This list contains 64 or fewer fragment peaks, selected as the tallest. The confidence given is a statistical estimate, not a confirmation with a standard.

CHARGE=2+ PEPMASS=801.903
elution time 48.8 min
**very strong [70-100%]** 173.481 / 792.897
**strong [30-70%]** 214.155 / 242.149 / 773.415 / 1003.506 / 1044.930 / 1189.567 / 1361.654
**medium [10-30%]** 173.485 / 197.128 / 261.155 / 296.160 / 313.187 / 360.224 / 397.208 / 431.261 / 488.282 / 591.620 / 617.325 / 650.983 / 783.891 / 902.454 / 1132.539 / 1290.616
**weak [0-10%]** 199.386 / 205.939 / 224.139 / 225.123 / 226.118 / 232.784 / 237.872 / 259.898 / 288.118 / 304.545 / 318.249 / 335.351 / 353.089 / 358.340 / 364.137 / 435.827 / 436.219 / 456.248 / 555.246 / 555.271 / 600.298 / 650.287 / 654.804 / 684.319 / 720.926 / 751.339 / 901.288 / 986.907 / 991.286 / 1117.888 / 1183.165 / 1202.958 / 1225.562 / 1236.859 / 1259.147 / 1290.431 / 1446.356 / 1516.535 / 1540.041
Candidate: QLATGETEGVEGAVNK [99%]
Explained intensity: 55%; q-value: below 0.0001; From protein: Uncharacterized protein (CHLRE_08g372000v5, A0A2K3DH99); Position in protein: 225-240; Taxon: Chlamydomonas reinhardtii; Measured neutral mass: 1601.791 Da
Ions assigned:
261.155 → y_2
360.224 → y_3
431.261 → y_4
488.282 → y_5
617.325 → y_6
773.415 → y_8
902.454 → y_9
1003.506 → y_10
1132.539 → y_11
1189.567 → y_12
1290.616 → y_13
1361.654 → y_14
242.149 → b_2
313.187 → b_3
600.298 → b_6
224.139 → b_2-H2O
225.123 → b_2-NH3
296.160 → b_3-NH3
397.208 → b_4-NH3
684.319 → b_7-NH3
1225.562 → b_13-H2O
214.155 → a_2
792.897 → precursor-H2O 2+
288.118 → internal-TGE

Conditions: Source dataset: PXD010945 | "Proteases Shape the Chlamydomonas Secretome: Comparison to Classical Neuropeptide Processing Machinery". The sample derives from Chlamydomonas reinhardtii. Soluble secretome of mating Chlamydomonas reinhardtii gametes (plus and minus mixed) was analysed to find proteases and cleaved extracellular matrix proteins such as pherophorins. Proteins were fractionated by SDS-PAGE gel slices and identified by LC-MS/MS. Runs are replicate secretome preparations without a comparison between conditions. Conditions of this sample: material: soluble secretome of mating gametes; extract: SDS-PAGE gel slice, tryptic digest. The sample was digested using trypsin. Instrument used: Orbitrap Fusion. Fragmentation used: HCD.